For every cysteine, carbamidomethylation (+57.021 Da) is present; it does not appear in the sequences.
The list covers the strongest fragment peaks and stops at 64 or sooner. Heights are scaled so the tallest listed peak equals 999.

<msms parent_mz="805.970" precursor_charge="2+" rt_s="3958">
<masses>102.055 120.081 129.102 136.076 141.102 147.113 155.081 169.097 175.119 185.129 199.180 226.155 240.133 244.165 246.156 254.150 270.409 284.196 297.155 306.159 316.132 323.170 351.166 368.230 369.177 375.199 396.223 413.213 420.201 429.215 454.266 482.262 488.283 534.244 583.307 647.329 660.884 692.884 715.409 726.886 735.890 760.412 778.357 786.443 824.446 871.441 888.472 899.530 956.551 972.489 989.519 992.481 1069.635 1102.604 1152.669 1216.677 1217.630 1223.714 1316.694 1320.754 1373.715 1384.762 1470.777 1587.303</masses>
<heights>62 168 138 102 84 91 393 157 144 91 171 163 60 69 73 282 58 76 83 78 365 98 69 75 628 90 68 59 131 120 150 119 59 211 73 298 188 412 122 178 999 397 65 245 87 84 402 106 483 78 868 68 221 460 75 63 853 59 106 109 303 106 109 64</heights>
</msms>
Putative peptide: IIPAM(ox)LGLANLIEAR
ID confidence: high
Modified residues: oxidation on M5; Chemical formula: C72H127N19O20S; Calculated monoisotopic mass: 1609.9225 Da; Matched intensity: 22%; Cleavages seen: 11 of 14; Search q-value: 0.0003; Order not shown by the fragments: P3-A4, N10-L11
Ions assigned: 102.055: Imm-E; 175.119: y1; 199.180: a2; 246.156: y2; 375.199: y3; 488.283: y4; 660.884: y13-CH4SO++; 692.884: y13++; 715.409: y6; 786.443: y7; 899.530: y8; 956.551: y9; 1069.635: y10; 1152.669: y11-CH4SO; 1216.677: y11; 1223.714: y12-CH4SO; 1320.754: y13-CH4SO; 1384.762: y13

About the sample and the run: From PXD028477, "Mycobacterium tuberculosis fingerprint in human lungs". The study's record names Homo sapiens and Mycobacterium tuberculosis H37Rv. Proof-of-concept study testing whether pulmonary tuberculosis can be diagnosed from exhaled breath condensate (EBC) by detecting Mycobacterium tuberculosis lipids, lipoarabinomannan and proteins. Label-free proteomics compared individual EBCs from smear-positive adult TB patients and culture- or smear-positive children with healthy adults, healthy children and adults with bacterial pneumonia, and followed some children during anti-TB treatment. Sample details: material: exhaled breath condensate; extract: total protein, trypsin digest. The protease here was trypsin. The mass spectrometer was Q Exactive HF-X.